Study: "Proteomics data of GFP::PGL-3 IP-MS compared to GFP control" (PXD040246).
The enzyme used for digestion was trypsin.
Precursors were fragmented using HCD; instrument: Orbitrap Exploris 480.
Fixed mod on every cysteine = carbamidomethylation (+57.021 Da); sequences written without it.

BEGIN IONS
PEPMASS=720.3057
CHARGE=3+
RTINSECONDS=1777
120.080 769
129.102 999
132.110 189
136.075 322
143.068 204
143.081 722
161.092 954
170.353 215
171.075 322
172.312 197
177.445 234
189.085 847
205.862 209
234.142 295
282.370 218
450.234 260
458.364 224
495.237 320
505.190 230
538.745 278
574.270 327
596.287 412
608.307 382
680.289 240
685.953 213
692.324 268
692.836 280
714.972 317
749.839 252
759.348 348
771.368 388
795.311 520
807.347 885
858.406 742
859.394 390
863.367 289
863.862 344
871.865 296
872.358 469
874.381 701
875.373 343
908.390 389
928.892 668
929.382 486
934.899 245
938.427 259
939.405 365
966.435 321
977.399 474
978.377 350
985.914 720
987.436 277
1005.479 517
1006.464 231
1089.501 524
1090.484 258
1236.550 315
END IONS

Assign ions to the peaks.
234.14 -> y2 +SK, 161.09 -> y3++ +S, 495.24 -> y5 +SS, 596.29 -> y6 +T, 759.35 -> y7 +Y, 874.38 -> y8 +D, 1089.50 -> y10 +SK, 1236.55 -> y11 +F, 692.32 -> y12++ +F, 749.84 -> y13++ +D, 807.35 -> y14++ +D, 871.87 -> y15++ +E, 928.89 -> y16++ +N, 985.91 -> y17++ +N, 189.09 -> b2 +ST, 129.10 -> y1-H2O, 863.37 -> y15-NH3++, 977.40 -> y17-NH3++, 171.08 -> b2-H2O, 120.08 -> imm. F, 136.08 -> imm. Y, 863.86 -> y15-NH3++ M+1

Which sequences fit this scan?
STNNEDDFFSKDYTSSSSK (99%)